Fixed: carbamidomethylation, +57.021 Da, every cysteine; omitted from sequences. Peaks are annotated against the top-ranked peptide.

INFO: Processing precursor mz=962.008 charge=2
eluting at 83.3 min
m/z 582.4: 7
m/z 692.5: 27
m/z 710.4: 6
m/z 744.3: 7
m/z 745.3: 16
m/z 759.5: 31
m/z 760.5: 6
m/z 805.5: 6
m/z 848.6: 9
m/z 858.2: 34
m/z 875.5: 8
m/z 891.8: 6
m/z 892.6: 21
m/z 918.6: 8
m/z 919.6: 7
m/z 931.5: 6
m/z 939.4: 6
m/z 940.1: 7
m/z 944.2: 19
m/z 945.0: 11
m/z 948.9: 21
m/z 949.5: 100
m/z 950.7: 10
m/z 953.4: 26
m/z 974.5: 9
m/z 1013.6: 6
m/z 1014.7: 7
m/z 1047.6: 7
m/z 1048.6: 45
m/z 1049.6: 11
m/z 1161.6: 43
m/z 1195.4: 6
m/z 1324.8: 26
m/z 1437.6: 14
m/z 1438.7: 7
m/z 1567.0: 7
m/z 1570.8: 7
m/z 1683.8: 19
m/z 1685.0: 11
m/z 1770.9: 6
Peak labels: 692.5: y6; 805.5: y7 +L; 892.6: y8 +S; 949.5: y9 +G; 1048.6: y10 +V; 1161.6: y11 +L; 1324.8: y12 +Y; 1567.0: y14 +EL; 848.6: y15 2+ +E; 875.5: b7; 974.5: b8 +V; 1570.8: b14; 1683.8: b15 +I; 1770.9: b16 +S; 931.5: y9-H2O; 582.4: b5-NH3; 744.3: b6-H2O; 745.3: b6-NH3; 1013.6: b9-H2O; 1014.7: b9-NH3; 950.7: y9 isotope; 1049.6: y10 isotope; 1685.0: b15 isotope
Assignment: NLEELYLVGSLSHDISK(+6) - 0.99
Modifications: a heavy SILAC label on K17
Calculated monoisotopic mass: 1922.0092 Da
Matched intensity: 65%
Bonds covered: 12 of 16
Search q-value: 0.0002
Protein's organism: Mus musculus
Order not fixed by the main ion series: N1-L2, E4-L5, S12-D14

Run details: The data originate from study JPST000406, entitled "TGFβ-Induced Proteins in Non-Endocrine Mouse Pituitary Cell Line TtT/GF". Material from Mus musculus was analysed. Recorded for this sample: strain: TtT/GF; material: cultured cells; silac mix: vehicle (light) and TGFβ (heavy); fraction: fraction 4. Proteins were digested with trypsin. Spectra from LTQ Orbitrap. Expect fragment mass errors of up to 0.5 m/z.